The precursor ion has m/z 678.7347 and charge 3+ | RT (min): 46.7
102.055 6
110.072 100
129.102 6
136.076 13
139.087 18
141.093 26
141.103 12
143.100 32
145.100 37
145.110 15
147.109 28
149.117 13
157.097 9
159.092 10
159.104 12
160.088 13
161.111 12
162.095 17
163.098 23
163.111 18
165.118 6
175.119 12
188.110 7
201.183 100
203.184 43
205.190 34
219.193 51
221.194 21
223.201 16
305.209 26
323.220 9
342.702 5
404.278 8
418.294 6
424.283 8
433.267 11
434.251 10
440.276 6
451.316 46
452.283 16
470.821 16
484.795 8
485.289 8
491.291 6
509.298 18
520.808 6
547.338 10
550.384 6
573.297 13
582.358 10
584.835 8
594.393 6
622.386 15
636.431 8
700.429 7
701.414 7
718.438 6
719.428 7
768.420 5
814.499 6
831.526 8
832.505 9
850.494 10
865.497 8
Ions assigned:
* 102.06 = imm(E)
* 305.21 = intact tag
* 424.28 = a1
* 451.32 = y1
* 452.28 = b1
* 470.82 = y3^2+
* 491.29 = b2-18
* 509.30 = b2
* 594.39 = a3
* 622.39 = b3
* 850.49 = b5
Top candidate: (itraq8)-FGLLDEDGK(itraq8)K(itraq8)
Probability: 0.90
Not ruled out: none in contention
Modifications: an iTRAQ 8-plex tag on the N-terminus, an iTRAQ 8-plex tag on K9 and an iTRAQ 8-plex tag on K10
Chemical formula: C71[13C]21H152N21[15N]3O26
Theoretical neutral mass: 2033.1925 Da
Cleavages seen: 6 of 9
Precursor neutral mass: 2033.182 Da

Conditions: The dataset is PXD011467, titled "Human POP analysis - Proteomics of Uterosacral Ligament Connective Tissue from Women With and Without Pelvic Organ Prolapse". Sample from Homo sapiens. The sample was digested using trypsin. Data were collected on Q Exactive.